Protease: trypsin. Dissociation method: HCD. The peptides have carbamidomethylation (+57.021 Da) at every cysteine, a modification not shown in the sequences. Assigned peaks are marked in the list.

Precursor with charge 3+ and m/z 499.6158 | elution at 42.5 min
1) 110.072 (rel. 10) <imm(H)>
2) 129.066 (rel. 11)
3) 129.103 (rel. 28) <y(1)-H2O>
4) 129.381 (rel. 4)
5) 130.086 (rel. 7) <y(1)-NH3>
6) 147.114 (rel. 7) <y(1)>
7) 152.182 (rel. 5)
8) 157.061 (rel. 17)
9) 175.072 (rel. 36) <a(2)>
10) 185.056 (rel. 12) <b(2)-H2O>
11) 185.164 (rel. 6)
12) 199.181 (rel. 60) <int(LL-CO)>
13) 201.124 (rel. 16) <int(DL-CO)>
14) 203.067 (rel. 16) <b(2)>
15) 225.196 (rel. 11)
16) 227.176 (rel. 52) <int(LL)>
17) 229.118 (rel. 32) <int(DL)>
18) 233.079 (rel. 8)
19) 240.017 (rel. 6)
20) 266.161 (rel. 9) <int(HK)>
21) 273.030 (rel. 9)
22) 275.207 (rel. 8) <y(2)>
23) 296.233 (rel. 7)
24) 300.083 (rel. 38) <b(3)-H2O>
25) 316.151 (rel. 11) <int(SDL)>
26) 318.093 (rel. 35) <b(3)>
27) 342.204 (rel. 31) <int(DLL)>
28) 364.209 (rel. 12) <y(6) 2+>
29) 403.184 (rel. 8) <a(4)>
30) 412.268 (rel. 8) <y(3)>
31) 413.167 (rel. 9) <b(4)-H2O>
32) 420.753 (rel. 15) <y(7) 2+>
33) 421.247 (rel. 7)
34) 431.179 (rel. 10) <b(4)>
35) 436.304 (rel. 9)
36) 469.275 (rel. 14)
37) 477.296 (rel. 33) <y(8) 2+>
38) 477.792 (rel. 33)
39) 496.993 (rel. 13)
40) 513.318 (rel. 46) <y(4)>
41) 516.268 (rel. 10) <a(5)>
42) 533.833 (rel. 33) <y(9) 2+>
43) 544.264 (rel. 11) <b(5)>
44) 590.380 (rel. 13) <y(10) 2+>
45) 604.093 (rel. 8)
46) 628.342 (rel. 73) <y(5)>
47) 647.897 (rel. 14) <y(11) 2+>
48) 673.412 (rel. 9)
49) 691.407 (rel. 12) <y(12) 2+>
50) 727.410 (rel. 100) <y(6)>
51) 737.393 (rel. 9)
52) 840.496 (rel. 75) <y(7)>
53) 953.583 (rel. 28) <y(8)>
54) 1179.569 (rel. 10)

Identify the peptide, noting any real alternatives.
N[+0.9840]SDLLLLVDTHKK - 0.99

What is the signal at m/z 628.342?
That's y(5) at m/z 628.342, in other words the last 5 residues (DTHKK), charge 1+.

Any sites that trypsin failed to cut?
1, after K12.

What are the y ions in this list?
y1, y2, y3, y4, y5, y6, y7, y8, y9, y10, y11 and y12.

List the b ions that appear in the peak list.
b2, b3, b4 and b5.